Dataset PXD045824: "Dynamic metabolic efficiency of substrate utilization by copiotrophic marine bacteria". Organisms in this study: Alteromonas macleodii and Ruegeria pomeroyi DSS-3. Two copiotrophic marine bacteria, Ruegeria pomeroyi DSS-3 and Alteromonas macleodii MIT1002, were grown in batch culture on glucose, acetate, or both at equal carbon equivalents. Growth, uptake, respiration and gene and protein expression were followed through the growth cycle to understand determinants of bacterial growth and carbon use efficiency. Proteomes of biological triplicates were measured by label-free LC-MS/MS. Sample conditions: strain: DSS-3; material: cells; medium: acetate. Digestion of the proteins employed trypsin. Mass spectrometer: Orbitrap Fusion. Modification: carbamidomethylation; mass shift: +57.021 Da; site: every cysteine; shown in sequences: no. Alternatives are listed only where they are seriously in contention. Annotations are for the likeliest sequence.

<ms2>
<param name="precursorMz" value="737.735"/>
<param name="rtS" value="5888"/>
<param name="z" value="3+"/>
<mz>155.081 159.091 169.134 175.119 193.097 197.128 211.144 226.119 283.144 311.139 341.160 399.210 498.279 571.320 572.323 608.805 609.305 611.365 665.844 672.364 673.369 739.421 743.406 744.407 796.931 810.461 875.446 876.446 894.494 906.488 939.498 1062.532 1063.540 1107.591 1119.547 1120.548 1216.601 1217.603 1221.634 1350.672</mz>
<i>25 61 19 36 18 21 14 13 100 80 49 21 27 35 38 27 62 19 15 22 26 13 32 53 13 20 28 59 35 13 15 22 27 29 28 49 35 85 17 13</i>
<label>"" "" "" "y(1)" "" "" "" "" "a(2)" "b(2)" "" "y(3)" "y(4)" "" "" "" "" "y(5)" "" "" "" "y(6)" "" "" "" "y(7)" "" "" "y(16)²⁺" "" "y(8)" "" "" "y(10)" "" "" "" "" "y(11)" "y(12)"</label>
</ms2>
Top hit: YFLPVLKENPAEAQIVSHR
Confidence: 99%
Share of listed intensity explained: 32%; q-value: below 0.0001; From protein: Proline--tRNA ligase (proS, Q5LUD3); Position in protein: 6-24; Protein's organism: Ruegeria pomeroyi; Observed mass: 2210.183 Da; Residues whose order the peaks leave open: Y1-F2, P4-K7, P10-A11, S17-H18